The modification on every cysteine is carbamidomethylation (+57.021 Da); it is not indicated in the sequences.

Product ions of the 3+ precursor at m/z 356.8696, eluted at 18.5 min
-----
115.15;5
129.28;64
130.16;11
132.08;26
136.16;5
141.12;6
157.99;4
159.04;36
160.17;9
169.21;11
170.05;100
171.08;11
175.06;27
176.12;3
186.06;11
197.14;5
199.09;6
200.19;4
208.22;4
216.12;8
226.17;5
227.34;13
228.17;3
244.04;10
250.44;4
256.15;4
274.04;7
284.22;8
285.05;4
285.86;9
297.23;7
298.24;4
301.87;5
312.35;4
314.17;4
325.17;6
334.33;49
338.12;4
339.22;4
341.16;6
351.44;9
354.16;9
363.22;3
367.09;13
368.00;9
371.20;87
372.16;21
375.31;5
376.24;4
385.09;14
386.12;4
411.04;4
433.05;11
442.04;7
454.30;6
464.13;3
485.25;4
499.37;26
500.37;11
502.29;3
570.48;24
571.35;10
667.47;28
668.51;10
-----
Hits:
* WGGTPAKPVR - 99%
Modifications: none
Theoretical neutral mass: 1067.5876 Da
Bonds covered: 8 of 9
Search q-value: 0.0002
Source protein: UDP-3-O-acylglucosamine N-acyltransferase (lpxD, A9W4H0)
Protein positions: 319-328
Observed mass: 1067.587 Da
Order not fixed by the main ion series: P8-V9
Interpreted peaks: 159.04: imm. W, 175.06: y1, 216.12: a2, 226.17: b2-H2O, 244.04: b2, 285.86: y5++ or b6++, 334.33: y6++, 354.16: y3-NH3, 371.20: y3, 372.16: y3 iso1, 385.09: y7++, 442.04: y9++, 499.37: y4, 500.37: y4 iso1, 570.48: y5, 571.35: y5 iso1, 667.47: y6, 668.51: y6 iso1

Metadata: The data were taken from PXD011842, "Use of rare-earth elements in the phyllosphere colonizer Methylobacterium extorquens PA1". The specimen is from Methylorubrum extorquens PA1. Sample conditions: strain: PA1; material: bacterial cells. Digested with trypsin. The fragmentation method was HCD, and the measurements were made on Orbitrap Fusion. Fragment tolerance: 0.5 m/z.